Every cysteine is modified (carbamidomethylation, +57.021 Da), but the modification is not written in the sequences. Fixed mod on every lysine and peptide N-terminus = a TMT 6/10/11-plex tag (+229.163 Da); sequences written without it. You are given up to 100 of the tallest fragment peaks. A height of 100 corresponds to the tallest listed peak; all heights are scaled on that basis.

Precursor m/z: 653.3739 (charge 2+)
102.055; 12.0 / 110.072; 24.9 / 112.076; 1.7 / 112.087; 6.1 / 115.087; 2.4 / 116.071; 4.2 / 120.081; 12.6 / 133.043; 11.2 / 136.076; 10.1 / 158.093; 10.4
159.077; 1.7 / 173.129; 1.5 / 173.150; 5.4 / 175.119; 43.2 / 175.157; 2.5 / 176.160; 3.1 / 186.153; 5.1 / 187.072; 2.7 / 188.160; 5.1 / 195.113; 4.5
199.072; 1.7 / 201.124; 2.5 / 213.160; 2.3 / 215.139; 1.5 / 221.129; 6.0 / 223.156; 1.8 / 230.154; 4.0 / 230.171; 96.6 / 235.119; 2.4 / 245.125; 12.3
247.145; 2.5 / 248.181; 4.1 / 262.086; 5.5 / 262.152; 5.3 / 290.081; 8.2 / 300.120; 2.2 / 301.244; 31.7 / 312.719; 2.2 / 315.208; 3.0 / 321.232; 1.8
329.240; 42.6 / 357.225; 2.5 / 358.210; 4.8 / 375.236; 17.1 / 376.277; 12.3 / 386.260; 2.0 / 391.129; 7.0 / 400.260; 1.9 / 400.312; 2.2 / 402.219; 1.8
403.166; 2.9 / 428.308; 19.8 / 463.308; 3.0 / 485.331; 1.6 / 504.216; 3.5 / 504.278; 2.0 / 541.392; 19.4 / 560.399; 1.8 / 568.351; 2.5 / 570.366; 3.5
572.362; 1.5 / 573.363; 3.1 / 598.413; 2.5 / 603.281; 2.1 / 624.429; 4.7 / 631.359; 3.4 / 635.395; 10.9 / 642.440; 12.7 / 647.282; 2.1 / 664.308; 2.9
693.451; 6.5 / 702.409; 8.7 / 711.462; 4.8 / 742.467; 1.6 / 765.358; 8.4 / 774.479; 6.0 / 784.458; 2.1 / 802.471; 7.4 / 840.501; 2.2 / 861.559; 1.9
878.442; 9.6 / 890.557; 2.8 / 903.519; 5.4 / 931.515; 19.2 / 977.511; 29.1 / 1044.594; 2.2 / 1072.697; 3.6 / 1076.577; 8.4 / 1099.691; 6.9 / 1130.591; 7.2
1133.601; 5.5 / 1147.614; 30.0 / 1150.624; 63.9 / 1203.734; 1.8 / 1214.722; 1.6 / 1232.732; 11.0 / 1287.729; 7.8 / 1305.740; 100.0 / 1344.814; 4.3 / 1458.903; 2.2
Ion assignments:
175.119 y1
262.152 y2
375.236 y3
504.278 y4
664.308 y5
765.358 y6
878.442 y7
977.511 y8
329.240 b1
428.308 b2
541.392 b3
642.440 b4
802.471 b5
931.515 b6
1044.594 b7
158.093 y1-17
245.125 y2-17
357.225 y3-18
358.210 y3-17
647.282 y5-17
624.429 b4-18
784.458 b5-18
301.244 a1
400.312 a2
774.479 a5
903.519 a6
1305.740 prec
391.129 internal TCE
403.166 internal CEL
504.216 internal LTCE
102.055 imm E
112.087 imm R-17
133.043 imm C(cam)
230.171 cleaved tag
What it could be:
- VVLTCELSR | 99%
Molecular formula: C53[13C]4H101N14[15N]O17S; Monoisotopic mass: 1304.7325 Da; Precursor mass error: +0.6 ppm; Share of listed intensity explained: 60%; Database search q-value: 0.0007; Protein: Obscurin-like protein 1 (OBSL1, O75147); Order taken from the database: none

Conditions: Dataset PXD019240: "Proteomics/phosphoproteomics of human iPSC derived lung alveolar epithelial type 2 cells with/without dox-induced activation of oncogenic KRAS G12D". Derived from Homo sapiens. Sample details: strain: iPSC line with NKX2-1 GFP and SFTPC tdTomato reporters; material: iPSC-derived alveolar epithelial type 2 cells; genotype: doxycycline-inducible KRAS G12D in AAVS1; extract: whole proteome; tmt mix: doxycycline vs vehicle. The proteins were cleaved with trypsin. Measurements were performed with Q Exactive HF-X as the instrument. The software merged each recognised isotope cluster into one peak at charge 1.